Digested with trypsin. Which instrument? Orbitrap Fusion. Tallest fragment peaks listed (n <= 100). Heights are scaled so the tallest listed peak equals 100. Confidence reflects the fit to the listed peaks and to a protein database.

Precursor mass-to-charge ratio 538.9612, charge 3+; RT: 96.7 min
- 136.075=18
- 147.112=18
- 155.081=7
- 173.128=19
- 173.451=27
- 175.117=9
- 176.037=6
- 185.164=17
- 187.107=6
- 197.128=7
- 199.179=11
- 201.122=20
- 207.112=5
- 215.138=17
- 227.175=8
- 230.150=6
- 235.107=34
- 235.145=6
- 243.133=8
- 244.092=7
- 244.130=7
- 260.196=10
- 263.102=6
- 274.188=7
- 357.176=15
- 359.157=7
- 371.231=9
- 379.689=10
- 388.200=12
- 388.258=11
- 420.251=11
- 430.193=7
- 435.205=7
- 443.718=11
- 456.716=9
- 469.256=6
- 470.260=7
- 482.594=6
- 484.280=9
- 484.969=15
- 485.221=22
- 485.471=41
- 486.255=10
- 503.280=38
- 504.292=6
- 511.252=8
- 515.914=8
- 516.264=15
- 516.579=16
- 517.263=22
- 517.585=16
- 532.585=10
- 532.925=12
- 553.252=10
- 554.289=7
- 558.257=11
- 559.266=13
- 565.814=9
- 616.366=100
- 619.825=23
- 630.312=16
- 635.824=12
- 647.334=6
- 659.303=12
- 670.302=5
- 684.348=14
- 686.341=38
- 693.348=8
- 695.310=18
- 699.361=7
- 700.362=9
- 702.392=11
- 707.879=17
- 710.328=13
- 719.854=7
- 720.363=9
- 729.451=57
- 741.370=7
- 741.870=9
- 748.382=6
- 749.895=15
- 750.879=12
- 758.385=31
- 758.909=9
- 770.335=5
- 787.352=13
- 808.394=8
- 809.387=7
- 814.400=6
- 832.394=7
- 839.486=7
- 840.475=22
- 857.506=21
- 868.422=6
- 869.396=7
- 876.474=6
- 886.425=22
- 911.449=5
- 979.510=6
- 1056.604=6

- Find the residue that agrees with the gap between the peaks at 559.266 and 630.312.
  The interval measures 71.046 and matches alanine (A), residue mass 71.037.

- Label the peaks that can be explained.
  y1 147.112, y2 260.196, y3 388.258, y4 503.280, y5 616.366, y6 729.451, y7 857.506, y9 1056.604, y12(2+) 707.879, b2 201.122, b5 559.266, b6 630.312, b7(2+) 379.689, b8 886.425, b8(2+) 443.718, y3-17 371.231, y4-17 486.255, y7-18 839.486, y7-17 840.475, y7-18(2+) 420.251, y8-18(2+) 484.280, y12-17(2+) 699.361, y13-17(2+) 749.895, b8-18 868.422, b8-17 869.396, b8-17(2+) 435.205, a2 173.128, int. LDQ 357.176, int. KDN(+0.98) 359.157, int. KDN(+0.98)A 430.193, int. QILD 470.260

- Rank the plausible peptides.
  VTKDN(+0.98)AQQILDQLK (very strong, 98%)

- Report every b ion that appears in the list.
  b2, b5, b6, b7 and b8.

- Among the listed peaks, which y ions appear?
  y1, y2, y3, y4, y5, y6, y7, y9 and y12.

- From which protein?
  D-galactose/methyl-galactoside binding periplasmic protein MglB (ABID13_000051, A0A3E2VFC3, Enterocloster citroniae), residues 362 to 375.

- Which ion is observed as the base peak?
  The ion y5 accounts for m/z 616.366: the last 5 residues (LDQLK), charge 1+.